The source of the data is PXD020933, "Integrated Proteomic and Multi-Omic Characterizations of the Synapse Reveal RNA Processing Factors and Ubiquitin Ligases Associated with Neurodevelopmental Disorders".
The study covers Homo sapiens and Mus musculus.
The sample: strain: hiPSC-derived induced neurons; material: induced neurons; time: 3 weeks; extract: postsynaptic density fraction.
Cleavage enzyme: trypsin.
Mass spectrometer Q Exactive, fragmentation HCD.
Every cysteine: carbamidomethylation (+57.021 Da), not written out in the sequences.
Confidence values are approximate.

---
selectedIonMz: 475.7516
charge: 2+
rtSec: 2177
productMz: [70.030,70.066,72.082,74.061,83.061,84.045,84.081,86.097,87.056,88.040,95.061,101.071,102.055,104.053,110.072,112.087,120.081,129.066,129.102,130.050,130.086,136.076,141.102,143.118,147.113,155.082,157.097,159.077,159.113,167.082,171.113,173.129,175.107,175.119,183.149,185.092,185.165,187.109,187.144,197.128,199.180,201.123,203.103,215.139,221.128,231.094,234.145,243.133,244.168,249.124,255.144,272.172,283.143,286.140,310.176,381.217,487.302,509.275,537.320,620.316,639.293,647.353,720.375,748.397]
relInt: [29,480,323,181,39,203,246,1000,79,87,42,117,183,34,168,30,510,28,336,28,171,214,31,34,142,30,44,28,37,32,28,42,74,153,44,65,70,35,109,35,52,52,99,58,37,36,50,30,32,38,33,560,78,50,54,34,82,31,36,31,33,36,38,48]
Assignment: TTTFIDPR (confidence 0.98)
Modifications: none
Molecular formula: C42H67N11O14
Theoretical neutral mass: 949.4869 Da
Explained intensity: 48%
Peak assignments:
| m/z | ion |
|---|---|
| 70.066 | P immonium |
| 74.061 | a1 |
| 86.097 | L/I immonium |
| 88.040 | D immonium |
| 112.087 | R-17 immonium |
| 120.081 | F immonium |
| 175.107 | a2 |
| 175.119 | y1 |
| 185.092 | b2-18 |
| 203.103 | b2 |
| 221.128 | int TF-28 |
| 249.124 | int TF |
| 255.144 | y2-17 |
| 272.172 | y2 |
| 286.140 | b3-18 |
| 647.353 | y5 |
| 748.397 | y6 |